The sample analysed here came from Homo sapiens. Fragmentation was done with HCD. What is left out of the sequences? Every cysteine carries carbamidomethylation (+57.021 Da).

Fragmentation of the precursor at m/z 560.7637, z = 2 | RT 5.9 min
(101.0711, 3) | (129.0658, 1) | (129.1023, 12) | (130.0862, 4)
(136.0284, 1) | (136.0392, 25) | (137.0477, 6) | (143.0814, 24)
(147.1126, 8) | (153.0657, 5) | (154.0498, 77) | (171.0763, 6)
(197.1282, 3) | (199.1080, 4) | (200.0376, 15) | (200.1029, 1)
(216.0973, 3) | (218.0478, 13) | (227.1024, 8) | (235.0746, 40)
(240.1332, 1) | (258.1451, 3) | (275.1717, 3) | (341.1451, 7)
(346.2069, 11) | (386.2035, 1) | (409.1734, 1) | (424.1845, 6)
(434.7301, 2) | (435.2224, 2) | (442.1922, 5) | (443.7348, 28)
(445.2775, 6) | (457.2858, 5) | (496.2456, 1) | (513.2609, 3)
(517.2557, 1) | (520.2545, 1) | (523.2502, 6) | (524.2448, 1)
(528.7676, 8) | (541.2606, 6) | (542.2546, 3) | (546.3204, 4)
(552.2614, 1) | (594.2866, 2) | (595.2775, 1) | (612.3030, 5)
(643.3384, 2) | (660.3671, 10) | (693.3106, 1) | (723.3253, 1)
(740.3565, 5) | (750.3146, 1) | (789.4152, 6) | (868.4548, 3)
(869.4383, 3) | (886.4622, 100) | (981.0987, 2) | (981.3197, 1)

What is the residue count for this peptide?
10 residues.

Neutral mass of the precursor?
1119.513 Da, where the mass equals 2 times (m/z − 1.00728).

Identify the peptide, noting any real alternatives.
SM[+15.9949]PENTVAQK - 0.99

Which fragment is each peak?
| m/z | ion |
|---|---|
| 886.4622 | y8 |
| 235.0746 | b2 |
| 443.7348 | y8++ |
| 129.1023 | y1-H2O |
| 346.2069 | y3 |
| 660.3671 | y6 |
| 147.1126 | y1 |
| 528.7676 | precursor-CH4SO++ |
| 227.1024 | int PE |
| 341.1451 | int PEN |
| 171.0763 | b2-CH4SO |
| 789.4152 | y7 |
| 445.2775 | y4 |
| 541.2606 | int PENTV |
| 442.1922 | int PENT |
| 130.0862 | y1-NH3 |
| 199.1080 | int PE-CO |
| 546.3204 | y5 |
| 258.1451 | y2-NH3 |
| 275.1717 | y2 |
| 869.4383 | y8-NH3 |
| 868.4548 | y8-H2O |
| 101.0711 | imm(Q) |
| 216.0973 | int NT |
| 435.2224 | y8-NH3++ |
| 643.3384 | y6-NH3 |
| 434.7301 | y8-H2O++ |
| 552.2614 | precursor-NH3++ |
| 517.2557 | y9++ |
| 200.1029 | int AQ |
| 386.2035 | y7-H2O++ |